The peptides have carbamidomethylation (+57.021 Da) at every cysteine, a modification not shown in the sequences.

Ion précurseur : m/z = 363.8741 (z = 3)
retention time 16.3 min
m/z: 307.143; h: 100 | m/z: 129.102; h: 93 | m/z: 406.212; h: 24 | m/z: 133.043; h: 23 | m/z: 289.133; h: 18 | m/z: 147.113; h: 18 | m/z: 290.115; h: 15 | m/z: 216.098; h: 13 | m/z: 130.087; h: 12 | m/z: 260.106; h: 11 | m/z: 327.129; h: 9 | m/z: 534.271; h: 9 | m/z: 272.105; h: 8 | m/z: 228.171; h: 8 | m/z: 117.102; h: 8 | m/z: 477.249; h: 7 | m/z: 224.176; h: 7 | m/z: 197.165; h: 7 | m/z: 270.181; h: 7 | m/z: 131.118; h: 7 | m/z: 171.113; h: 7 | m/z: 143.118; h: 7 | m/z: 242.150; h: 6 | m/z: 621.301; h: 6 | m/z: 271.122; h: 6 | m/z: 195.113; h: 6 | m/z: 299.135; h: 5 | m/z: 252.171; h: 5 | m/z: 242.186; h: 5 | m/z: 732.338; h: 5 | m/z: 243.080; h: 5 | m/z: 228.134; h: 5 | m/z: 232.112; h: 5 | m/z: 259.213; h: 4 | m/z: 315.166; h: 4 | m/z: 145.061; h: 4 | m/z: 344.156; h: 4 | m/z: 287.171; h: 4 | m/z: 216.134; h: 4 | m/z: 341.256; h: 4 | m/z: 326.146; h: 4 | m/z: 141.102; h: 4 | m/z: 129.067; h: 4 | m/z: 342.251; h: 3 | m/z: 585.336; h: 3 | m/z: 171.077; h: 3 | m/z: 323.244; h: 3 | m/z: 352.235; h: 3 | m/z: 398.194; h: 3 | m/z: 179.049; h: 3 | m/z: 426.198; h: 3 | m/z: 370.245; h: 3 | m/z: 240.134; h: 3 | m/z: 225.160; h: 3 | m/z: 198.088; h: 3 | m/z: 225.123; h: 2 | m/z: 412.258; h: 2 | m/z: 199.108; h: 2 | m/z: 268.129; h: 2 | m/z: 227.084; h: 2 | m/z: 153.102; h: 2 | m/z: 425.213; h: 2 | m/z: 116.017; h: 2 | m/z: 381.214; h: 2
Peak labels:
129.102	y1-H2O
130.087	y1-NH3
133.043	imm C(cam)
147.113	y1
198.088	int SGA-H2O
216.098	int SGA
228.134	int GAV
228.171	b2
289.133	y2-H2O
290.115	y2-NH3
307.143	y2
315.166	int SGAV
323.244	b3-H2O
341.256	b3
344.156	int QSGA
370.245	int KLQ
406.212	y3
477.249	y4
534.271	y5
621.301	y6
732.338	y7-NH3
Rank 1: VKLQSGAVCK [99%]
Elemental formula: C46H84N14O14S
Monoisotopic mass: 1088.6012 Da
Intensity explained: 66%
Precursor neutral mass: 1088.600 Da
Stretches of unproven order: V1-K2

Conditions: The fragments were produced by HCD. Sample: chemically synthesised peptides.